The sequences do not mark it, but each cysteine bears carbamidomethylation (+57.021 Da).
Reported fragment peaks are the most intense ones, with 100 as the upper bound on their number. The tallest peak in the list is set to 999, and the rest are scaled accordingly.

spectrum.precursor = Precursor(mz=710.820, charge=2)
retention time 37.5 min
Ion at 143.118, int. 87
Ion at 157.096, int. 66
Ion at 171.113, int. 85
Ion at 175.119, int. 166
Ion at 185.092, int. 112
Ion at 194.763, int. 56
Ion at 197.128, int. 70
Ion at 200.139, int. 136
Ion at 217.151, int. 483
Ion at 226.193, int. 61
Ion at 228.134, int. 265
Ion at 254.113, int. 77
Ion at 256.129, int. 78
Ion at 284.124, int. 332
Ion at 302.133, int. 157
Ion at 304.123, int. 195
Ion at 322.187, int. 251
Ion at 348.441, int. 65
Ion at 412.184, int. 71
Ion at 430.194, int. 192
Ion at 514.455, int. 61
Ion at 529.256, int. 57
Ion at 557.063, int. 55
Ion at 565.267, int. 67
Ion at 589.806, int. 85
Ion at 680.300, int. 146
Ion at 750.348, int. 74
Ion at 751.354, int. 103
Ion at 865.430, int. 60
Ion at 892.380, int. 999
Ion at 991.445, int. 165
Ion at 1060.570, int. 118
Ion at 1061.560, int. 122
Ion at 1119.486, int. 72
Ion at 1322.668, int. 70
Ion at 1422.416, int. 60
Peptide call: DSVQVPDDQDFR
ID confidence: 99%
Alternative assignments: none
Modifications: none; Chemical formula: C59H89N17O24; Calculated monoisotopic mass: 1419.6266 Da; Intensity explained: 59%; Backbone bonds with an ion: 7 of 11; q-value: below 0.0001; Precursor neutral mass: 1419.625 Da; Stretches of unproven order: D1-V3, P6-D7, Q9-D10
Ions assigned: 175.119 y1+ | 197.128 int(VP) | 200.139 int(VQ-CO) | 228.134 int(VQ) | 284.124 b3-H2O+ | 302.133 b3+ | 322.187 y2+ | 412.184 b4-H2O+ | 430.194 b4+ | 529.256 b5+ | 565.267 y4+ | 680.300 y5+ | 892.380 y7+ | 991.445 y8+ | 1119.486 y9+

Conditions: Species sampled: Bos taurus. Digest: trypsin. Mass spectrometer: Q Exactive HF. Fragmentation method: HCD.